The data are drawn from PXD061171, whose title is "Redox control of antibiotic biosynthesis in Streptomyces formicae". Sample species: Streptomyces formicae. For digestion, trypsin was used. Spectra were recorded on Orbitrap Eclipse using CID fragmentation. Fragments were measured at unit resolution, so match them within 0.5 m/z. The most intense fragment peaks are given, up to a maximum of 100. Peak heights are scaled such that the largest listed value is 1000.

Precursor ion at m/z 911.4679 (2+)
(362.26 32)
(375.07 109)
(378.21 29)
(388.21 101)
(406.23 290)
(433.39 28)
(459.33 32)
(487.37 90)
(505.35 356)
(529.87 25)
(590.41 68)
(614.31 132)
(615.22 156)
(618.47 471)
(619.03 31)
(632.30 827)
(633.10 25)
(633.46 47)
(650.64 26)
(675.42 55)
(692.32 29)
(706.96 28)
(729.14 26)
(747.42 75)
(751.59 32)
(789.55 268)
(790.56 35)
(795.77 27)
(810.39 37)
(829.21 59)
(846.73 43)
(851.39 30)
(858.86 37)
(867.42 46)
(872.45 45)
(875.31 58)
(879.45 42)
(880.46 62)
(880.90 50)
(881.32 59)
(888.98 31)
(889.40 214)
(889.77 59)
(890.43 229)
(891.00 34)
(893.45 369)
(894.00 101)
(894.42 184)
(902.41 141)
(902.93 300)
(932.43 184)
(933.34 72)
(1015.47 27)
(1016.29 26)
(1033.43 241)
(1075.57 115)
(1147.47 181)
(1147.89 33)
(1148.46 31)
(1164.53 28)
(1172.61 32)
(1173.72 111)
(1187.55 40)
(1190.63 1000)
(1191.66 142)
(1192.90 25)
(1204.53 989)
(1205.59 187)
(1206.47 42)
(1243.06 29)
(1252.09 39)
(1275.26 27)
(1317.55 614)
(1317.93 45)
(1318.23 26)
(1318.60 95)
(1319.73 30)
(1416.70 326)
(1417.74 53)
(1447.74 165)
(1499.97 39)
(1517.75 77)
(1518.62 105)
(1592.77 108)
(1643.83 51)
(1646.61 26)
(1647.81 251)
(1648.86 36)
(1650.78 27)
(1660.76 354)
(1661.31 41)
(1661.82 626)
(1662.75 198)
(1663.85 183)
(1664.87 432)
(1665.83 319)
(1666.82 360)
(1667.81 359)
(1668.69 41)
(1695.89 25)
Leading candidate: [+304.2071]-TVIGNTGQDQEAER, 99%
Monoisotopic mass: 1820.9189 Da | Share of listed intensity explained: 57% | Cleavages seen: 11 of 13 | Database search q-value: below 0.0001 | Protein match: LacI family transcriptional regulator (KY5_0250c, A0A291Q196) | Residues the ladder does not order: Q10-E11, A12-E13
What each peak is: 375.07 is y3; 378.21 is a1; 406.23 is b1; 487.37 is b2-18; 505.35 is b2; 590.41 is a3; 614.31 is y5-18; 615.22 is y5-17; 618.47 is b3; 632.30 is y5; 675.42 is b4; 747.42 is y6; 789.55 is b5; 790.56 is b5+i; 872.45 is b6-18; 875.31 is y7; 890.43 is b6; 902.41 is parent-18^2; 932.43 is y8; 933.34 is y8+i; 1015.47 is y9-18; 1033.43 is y9; 1075.57 is b8; 1147.47 is y10; 1172.61 is b9-18; 1187.55 is y11-17; 1190.63 is b9; 1191.66 is b9+i; 1204.53 is y11; 1205.59 is y11+i; 1317.55 is y12; 1416.70 is y13; 1417.74 is y13+i; 1447.74 is b11; 1647.81 is b13; 1648.86 is b13+i